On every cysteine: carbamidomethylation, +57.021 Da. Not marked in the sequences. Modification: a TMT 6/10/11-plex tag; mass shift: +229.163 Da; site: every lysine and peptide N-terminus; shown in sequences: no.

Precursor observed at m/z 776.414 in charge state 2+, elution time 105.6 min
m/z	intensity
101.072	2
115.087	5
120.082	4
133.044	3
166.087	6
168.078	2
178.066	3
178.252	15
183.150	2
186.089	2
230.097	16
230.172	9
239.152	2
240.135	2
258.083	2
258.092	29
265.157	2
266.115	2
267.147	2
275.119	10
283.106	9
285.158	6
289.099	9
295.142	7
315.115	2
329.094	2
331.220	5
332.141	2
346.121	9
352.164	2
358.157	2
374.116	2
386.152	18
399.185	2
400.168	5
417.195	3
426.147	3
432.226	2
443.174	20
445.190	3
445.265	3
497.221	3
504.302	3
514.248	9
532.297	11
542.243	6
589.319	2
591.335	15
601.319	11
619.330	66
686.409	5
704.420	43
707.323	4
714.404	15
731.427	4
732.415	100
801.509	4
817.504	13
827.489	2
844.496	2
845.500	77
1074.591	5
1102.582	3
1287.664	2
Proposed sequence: TGGSSLLPCQGVF
Probability correct: 0.99
Formula: C65[13C]4H111N16[15N]O21S
Monoisotopic mass: 1550.7966 Da
Intensity explained: 82%
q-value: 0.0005
From protein: FAD-dependent pyridine nucleotide-disulphide oxidoreductase (Dhaf_0851, B8FX28)
Fragment assignments:
101.072  immonium Q
120.082  immonium F
133.044  immonium C(cam)
166.087  y1
186.089  internal QG
230.097  internal PC-CO
230.172  tag ion
258.092  internal PC
265.157  y2
285.158  internal QGV
289.099  internal CQ
331.220  b1
346.121  internal CQG
386.152  internal PCQ
432.226  y4-H2O
443.174  internal PCQG
445.190  internal CQGV
445.265  b3
504.302  a4
532.297  b4
542.243  internal PCQGV
591.335  a5
601.319  b5-H2O
619.330  b5
704.420  a6
707.323  y6
714.404  b6-H2O
732.415  b6
817.504  a7
827.489  b7-H2O
845.500  b7
1074.591  a9
1102.582  b9
1287.664  b11

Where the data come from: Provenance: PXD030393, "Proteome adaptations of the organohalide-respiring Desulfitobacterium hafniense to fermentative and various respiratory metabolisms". Sample organism: Desulfitobacterium hafniense DCB-2. Experimental condition: strain: DCB-2; material: cells; extract: OFF-Gel peptide fraction; fraction: 06. The digestion used trypsin. Instrument and fragmentation method: Orbitrap Fusion Lumos, HCD.